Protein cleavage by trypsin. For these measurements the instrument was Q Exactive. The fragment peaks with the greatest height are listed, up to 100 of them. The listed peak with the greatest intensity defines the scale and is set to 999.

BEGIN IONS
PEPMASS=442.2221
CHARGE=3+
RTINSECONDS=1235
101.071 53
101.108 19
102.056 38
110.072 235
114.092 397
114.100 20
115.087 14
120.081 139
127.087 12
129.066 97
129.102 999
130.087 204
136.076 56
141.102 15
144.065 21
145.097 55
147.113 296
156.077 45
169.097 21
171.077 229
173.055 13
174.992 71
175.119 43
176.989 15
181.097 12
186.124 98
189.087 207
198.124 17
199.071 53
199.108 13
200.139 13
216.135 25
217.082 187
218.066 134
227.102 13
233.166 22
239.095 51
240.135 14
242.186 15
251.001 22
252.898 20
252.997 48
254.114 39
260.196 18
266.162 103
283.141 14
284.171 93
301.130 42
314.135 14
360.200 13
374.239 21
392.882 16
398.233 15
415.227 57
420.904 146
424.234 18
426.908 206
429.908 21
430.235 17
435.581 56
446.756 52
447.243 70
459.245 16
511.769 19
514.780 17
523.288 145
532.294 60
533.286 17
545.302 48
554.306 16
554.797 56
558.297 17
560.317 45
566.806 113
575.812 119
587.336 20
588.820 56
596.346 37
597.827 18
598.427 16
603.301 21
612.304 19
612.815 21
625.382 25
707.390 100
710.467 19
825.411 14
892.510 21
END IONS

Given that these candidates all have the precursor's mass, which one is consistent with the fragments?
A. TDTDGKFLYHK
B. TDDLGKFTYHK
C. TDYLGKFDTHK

TDTDGKFLYHK, candidate A. How many b and y ions does each candidate match? 10 for A, 6 for B and 6 for C.

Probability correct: 99%
Interpreted peaks: imm(K) at 101.108 | imm(H) at 110.072 | imm(F) at 120.081 | y1-H2O at 129.102 | y1-NH3 at 130.087 | imm(Y) at 136.076 | y1 at 147.113 | a2 at 189.087 | b2-H2O at 199.071 | b2 at 217.082 | y2-H2O at 266.162 | y2 at 284.171 | b6-NH3(2+) at 301.130 | y7(2+) at 446.756 | y3 at 447.243 | y9(2+) at 554.797 | y4 at 560.317 | y10-H2O(2+) at 603.301 | y10(2+) at 612.304 | y5 at 707.390 | y7 at 892.510